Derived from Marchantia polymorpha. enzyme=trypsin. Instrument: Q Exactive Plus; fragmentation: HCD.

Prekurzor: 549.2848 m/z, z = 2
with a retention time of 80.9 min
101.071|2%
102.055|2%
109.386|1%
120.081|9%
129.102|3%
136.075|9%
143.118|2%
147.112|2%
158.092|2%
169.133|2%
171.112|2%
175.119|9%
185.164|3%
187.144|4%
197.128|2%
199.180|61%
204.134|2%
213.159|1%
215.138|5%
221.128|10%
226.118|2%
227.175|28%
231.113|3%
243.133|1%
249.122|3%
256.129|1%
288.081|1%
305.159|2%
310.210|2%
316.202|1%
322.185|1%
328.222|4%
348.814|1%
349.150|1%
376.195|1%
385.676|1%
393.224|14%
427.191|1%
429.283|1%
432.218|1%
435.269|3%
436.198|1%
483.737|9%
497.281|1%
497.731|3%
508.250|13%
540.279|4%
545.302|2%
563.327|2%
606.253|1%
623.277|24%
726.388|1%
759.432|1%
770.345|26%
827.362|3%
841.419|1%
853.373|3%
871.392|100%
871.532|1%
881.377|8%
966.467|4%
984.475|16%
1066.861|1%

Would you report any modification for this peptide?
No, there is none to report.

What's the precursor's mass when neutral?
Evaluating 2 × (m/z − 1.00728) gives 1096.555 Da.

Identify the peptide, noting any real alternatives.
ILTFDDAFR
Confidence in the match: 0.99
Close rivals: none close

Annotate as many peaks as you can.
- y1+, 175.119
- y2+, 322.185
- y3+, 393.224
- y4+, 508.250
- y5+, 623.277
- y6+, 770.345
- y6++, 385.676
- y7+, 871.392
- y7++, 436.198
- y8+, 984.475
- b2+, 227.175
- b3+, 328.222
- y1-NH3+, 158.092
- y2-NH3+, 305.159
- y3-NH3+, 376.195
- y5-NH3+, 606.253
- y7-H2O++, 427.191
- y8-H2O+, 966.467
- y8-H2O++, 483.737
- b3-H2O+, 310.210
- a2+, 199.180
- precursor-H2O++, 540.279
- LT-CO internal, 187.144
- LT-H2O internal, 197.128
- LT internal, 215.138
- TF-CO internal, 221.128
- TF-H2O internal, 231.113
- TF internal, 249.122
- Imm-F, 120.081

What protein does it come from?
AAA+ ATPase domain-containing protein (Mp_4g17880, A0AAF6BB02), residues 576 to 584.

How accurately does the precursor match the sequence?
The deviation from the calculated m/z of 549.2849 is -0.2 ppm.

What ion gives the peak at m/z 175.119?
The ion y1+ gives the peak at m/z 175.119; it corresponds to the last residue (R), charge 1+.